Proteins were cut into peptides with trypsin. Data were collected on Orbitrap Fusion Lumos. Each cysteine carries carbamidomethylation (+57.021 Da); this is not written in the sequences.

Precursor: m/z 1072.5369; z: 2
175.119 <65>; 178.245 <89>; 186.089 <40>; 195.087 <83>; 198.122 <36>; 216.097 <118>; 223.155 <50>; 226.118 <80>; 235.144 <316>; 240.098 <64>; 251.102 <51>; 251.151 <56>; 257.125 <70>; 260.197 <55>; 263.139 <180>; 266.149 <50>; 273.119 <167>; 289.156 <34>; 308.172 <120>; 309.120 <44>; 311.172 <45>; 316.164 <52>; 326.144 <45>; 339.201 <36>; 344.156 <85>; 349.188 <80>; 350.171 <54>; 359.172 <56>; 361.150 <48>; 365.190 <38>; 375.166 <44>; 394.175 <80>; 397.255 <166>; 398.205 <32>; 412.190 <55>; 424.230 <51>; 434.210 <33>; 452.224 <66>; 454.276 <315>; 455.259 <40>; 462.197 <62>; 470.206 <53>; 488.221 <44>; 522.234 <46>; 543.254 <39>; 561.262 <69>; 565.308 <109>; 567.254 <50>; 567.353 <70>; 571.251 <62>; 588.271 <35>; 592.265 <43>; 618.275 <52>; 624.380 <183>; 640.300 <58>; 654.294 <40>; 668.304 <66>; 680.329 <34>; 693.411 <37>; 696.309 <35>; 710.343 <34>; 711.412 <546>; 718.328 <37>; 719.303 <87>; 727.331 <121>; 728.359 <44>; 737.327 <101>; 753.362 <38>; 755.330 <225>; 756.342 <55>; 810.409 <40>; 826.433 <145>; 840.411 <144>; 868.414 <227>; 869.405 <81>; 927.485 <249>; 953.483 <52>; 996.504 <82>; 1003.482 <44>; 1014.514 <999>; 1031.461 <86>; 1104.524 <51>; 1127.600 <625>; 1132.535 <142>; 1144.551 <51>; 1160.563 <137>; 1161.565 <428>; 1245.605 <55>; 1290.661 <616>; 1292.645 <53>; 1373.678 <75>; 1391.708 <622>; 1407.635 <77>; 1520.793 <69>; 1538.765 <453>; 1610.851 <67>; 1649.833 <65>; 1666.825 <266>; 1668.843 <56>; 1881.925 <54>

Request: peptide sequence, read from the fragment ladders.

Precursor m/z 1072.5369, charge 2+, neutral mass 2143.059 Da.

Series: y; read from: C-terminus; start: water plus a proton (19.018):
y2 260.197: +241.179 = maybe K + L/I; order not shown
y3 397.255: +137.058 = H
y4 454.276: +57.021 = G
y5 567.353: +113.077 = L/I
y6 624.380: +57.027 = G
y7 711.412: +87.032 = S
y8 826.433: +115.021 = D
y9 927.485: +101.052 = T
y10 1014.514: +87.029 = S
y11 1127.600: +113.086 = L/I
y12 1290.661: +163.061 = Y
y13 1391.708: +101.047 = T
y14 1538.765: +147.057 = F
y? 1666.825: +128.060 = maybe Q, or A + G; order not shown
y? 1881.925: +215.100 = maybe N + T, or Q + S; order not shown
Remaining mass between the last y ion and MH+: 262.14 = maybe V + Y; order not shown

b ladder as read from the N-terminus, with a proton (1.007) as the base:
b2 263.139: +262.132 = maybe V + Y; order not shown
b3 350.171: +87.032 = S
b? 753.362: +403.191 = a gap, left open

Given the precursor mass, the b ion at 350.171 and the y ion at 1666.825 break bonds that are 128.08 apart: Q

That gives [262.132 Da]SQ[128.060 Da]FTYLSTDSGLGH[241.179 Da]; these steps do not settle the rest. L = Leu or Ile.

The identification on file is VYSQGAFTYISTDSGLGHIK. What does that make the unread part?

262.132 Da is VY, whose residues add up to 262.132.
128.060 Da is GA, whose residues add up to 128.059.
241.179 Da is IK, whose residues add up to 241.179.
Its calculated mass is 2143.059 Da, and the precursor gives 2143.059.

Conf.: almost certain
Peak identities: 1014.514 is y10+ | 1127.600 is y11+ | 1391.708 is y13+ | 1290.661 is y12+ | 711.412 is y7+ | 1538.765 is y14+ | 235.144 is a2+ | 454.276 is y4+ | 1666.825 is y16+ | 927.485 is y9+ | 624.380 is y6+ | 263.139 is b2+ | 273.119 is int SQG | 397.255 is y3+ | 826.433 is y8+ | 308.172 is int LGH | 216.097 is int SQ | 344.156 is int SQGA | 195.087 is int GH | 996.504 is y10-H2O+ | 257.125 is int QGA | 567.353 is y5+ | 1520.793 is y14-H2O+ | 1649.833 is y16-NH3+ | 251.151 is int HI | 260.197 is y2+ | 1881.925 is y18+ | 350.171 is b3+ | 251.102 is int YS | 223.155 is int HI-CO | 186.089 is int QG | 365.190 is int GLGH | 753.362 is b7+ | 693.411 is y7-H2O+ | 588.271 is b6-H2O+